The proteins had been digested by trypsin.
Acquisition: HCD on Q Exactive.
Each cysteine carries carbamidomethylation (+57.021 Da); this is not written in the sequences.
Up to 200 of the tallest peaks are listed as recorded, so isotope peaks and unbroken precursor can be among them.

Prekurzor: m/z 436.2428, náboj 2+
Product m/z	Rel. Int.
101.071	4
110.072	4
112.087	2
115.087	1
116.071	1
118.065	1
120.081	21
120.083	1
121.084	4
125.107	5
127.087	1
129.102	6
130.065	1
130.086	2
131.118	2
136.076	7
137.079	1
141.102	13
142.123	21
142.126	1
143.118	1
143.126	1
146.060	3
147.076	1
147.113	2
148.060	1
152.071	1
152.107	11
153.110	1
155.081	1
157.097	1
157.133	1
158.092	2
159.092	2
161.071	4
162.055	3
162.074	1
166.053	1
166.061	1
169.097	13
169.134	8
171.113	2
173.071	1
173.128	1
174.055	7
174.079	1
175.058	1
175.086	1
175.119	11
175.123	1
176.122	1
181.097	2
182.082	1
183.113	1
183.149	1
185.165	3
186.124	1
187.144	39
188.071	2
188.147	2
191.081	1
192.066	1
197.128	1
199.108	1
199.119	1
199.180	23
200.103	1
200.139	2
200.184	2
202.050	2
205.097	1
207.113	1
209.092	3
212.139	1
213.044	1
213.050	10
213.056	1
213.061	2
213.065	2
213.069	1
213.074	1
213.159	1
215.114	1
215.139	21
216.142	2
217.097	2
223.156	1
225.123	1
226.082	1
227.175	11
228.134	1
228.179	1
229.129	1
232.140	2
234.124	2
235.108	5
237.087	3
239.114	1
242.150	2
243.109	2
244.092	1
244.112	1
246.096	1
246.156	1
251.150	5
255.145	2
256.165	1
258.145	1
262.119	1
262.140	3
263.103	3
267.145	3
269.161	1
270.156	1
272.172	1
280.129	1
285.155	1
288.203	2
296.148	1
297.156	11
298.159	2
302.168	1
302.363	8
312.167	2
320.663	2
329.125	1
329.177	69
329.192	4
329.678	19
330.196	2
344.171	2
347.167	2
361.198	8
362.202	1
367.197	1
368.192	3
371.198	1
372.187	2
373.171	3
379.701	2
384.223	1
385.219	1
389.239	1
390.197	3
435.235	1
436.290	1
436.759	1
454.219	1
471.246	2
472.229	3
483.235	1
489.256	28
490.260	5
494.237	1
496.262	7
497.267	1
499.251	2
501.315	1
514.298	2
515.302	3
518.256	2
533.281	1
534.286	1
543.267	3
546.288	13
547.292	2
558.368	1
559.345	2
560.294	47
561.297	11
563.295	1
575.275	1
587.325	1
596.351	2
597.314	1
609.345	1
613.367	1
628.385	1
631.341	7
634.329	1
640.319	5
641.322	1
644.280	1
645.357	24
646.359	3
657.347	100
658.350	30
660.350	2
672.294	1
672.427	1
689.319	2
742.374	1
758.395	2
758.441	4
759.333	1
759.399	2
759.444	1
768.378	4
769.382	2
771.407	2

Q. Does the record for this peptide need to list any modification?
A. None.

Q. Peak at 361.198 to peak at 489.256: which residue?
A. Peak-to-peak difference 128.058; matches glutamine (Q), residue mass 128.059.

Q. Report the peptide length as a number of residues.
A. The peptide has 7 residues.

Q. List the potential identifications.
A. LTPAQWR
Estimated confidence: high
Alternative assignments: none in contention

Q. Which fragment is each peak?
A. y5 (657.347) | y5++ (329.177) | y4 (560.294) | a2 (187.144) | y5 isotope (658.350) | y3 (489.256) | b2 (215.139) | y5++ isotope (329.678) | int PA-CO (141.102) | int PA (169.097) | y1 (175.119) | int PAQ (297.156) | y4 isotope (561.297) | y2 (361.198) | y5-NH3 (640.319) | y3 isotope (490.260) | imm(Q) (101.071) | y4-NH3 (543.267) | y3-NH3 (472.229) | int TP-H2O (181.097) | y6 (758.395) | y5-NH3++ (320.663) | a2 isotope (188.147) | y1-NH3 (158.092) | imm(W) (159.092) | y6++ (379.701) | imm(R-NH3) (112.087) | y2-NH3 (344.171) | b2 isotope (216.142) | y6 isotope (759.399) | y3-H2O (471.246) | int TP-CO (171.113) | int PAQ isotope (298.159) | int TP (199.108) | int AQ (200.103) | y1 isotope (176.122) | int PAQW (483.235) | b2-H2O (197.128) | y5-NH3 isotope (641.322) | y2 isotope (362.202)

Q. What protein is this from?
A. Periplasmic chaperone PpiD (JBJ86_07665, A0AAN5PJ34), residues 259 to 265; it is shared, with other genes numbering 3.